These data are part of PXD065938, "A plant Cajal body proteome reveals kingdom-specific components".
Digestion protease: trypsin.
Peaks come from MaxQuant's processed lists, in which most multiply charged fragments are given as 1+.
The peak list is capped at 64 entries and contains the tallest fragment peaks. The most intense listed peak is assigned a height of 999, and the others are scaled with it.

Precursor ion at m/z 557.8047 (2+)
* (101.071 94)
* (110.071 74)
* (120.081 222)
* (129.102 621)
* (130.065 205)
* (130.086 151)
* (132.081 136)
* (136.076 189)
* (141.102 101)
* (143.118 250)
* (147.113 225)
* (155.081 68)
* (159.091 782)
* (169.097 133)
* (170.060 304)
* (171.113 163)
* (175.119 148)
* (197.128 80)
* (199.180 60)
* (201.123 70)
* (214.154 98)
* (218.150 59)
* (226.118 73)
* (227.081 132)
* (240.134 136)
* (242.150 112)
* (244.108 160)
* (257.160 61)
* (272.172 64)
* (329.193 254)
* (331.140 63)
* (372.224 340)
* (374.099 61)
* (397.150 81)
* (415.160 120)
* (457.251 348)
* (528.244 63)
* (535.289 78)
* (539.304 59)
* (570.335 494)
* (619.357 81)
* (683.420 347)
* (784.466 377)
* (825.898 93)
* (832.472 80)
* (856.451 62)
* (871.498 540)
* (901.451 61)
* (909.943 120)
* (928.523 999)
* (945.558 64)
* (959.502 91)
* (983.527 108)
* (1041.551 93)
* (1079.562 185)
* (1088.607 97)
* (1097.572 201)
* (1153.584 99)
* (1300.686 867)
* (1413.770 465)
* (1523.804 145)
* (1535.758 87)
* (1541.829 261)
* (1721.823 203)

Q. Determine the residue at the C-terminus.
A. Arginine (R).

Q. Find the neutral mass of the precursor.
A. 1113.595 Da, obtained as 2 × (m/z − 1.00728).

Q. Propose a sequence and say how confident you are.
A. WGSTLIQGPR
Estimated confidence: very strong
Next best: n/a

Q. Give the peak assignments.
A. [(175.119, "y1"), (272.172, "y2"), (329.193, "y3"), (457.251, "y4"), (570.335, "y5"), (683.420, "y6"), (784.466, "y7"), (871.498, "y8"), (928.523, "y9"), (244.108, "b2"), (331.140, "b3"), (101.071, "Q immonium"), (159.091, "W immonium")]

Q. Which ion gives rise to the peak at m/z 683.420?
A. The signal at m/z 683.420 corresponds to y6, namely the last 6 residues (LIQGPR), charge 1+.

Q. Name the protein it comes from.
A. protein-serine/threonine phosphatase (LOC104232627, A0A1U7XCK1, Nicotiana sylvestris), residues 63 to 72; it is shared, with other genes numbering 1.

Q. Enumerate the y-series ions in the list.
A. y1, y2, y3, y4, y5, y6, y7, y8 and y9.

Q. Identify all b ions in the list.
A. b2 and b3.